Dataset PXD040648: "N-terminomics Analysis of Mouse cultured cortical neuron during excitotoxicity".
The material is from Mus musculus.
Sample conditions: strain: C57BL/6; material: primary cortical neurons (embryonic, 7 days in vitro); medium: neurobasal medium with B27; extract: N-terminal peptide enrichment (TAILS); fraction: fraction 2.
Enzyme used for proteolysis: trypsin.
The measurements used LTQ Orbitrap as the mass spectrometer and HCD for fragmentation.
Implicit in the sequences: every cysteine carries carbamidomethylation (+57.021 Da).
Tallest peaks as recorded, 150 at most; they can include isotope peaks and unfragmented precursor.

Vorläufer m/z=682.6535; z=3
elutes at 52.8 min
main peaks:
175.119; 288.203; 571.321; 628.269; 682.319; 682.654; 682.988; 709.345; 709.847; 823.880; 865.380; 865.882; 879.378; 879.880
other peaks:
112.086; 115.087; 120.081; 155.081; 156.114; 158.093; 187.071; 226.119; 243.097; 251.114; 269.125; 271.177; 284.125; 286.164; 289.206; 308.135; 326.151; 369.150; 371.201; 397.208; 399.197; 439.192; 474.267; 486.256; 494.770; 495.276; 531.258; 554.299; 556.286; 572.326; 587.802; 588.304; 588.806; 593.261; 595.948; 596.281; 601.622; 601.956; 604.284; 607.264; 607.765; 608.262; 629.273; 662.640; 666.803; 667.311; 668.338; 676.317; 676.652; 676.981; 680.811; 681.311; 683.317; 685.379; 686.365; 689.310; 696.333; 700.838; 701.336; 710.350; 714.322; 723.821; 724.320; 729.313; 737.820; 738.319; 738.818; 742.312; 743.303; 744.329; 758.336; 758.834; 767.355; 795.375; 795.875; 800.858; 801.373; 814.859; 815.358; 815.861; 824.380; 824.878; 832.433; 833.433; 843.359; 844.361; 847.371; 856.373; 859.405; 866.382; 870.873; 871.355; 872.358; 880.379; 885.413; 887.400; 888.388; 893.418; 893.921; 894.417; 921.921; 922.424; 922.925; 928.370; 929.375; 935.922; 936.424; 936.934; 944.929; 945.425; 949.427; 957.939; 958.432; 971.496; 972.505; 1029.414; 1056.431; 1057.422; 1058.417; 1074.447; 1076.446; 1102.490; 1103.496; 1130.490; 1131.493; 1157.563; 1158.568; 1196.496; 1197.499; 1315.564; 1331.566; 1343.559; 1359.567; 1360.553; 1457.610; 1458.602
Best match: [Carbamyl]-AERGGDGGEGERFNPGELR, 85%
Mods: carbamylation on the N-terminus
Share of listed intensity explained: 52%
Backbone bonds with an ion: 13 of 18
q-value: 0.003
Taxon: Mus musculus
Neutral mass: 2044.939 Da
Order not fixed by the main ion series: A1-E2, G5-D6, G10-E11, F13-N14
Fragment annotation:
  112.086 imm. R-NH3
  120.081 imm. F
  155.081 int(PG)
  158.093 y1-NH3
  175.119 y1
  187.071 int(GE)
  269.125 int(NPG)
  271.177 y2-NH3
  284.125 int(PGE)
  286.164 y5++
  288.203 y2
  289.206 y2 M+1
  397.208 int(PGEL)
  474.267 y4
  486.256 y8-NH3++
  494.770 y8++
  495.276 y8++ M+1
  554.299 y5-NH3
  571.321 y5
  572.326 y5 M+1
  587.802 y10++
  588.304 y10++ M+1
  588.806 y10++ M+2
  601.622 y17+++
  601.956 y17+++ M+1
  668.338 y6-NH3
  676.652 precursor-H2O+++
  676.981 precursor-H2O+++ M+1
  682.654 precursor+++
  682.988 precursor+++ M+1
  683.317 precursor+++ M+2
  700.838 y13-NH3++
  701.336 y13-NH3++ M+1
  709.345 y13++
  709.847 y13++ M+1
  710.350 y13++ M+2
  729.313 b14-H2O++
  743.303 b8
  795.375 y15++
  795.875 y15++ M+1
  815.358 b16++
  815.861 b16++ M+1
  823.880 y16++
  824.380 y16++ M+1
  824.878 y16++ M+2
  832.433 y7
  833.433 y7 M+1
  870.873 b17-H2O++
  871.355 b17-NH3++
  893.418 y17-NH3++
  893.921 y17-NH3++ M+1
  894.417 y17-NH3++ M+2
  936.424 b18++
  936.934 b18++ M+1
  957.939 y18-NH3++
  958.432 y18-NH3++ M+1
  1157.563 y10-NH3
  1158.568 y10-NH3 M+1
  1196.496 b12-H2O
  1197.499 b12-H2O M+1
  1457.610 b14-H2O
  1458.602 b14-H2O M+1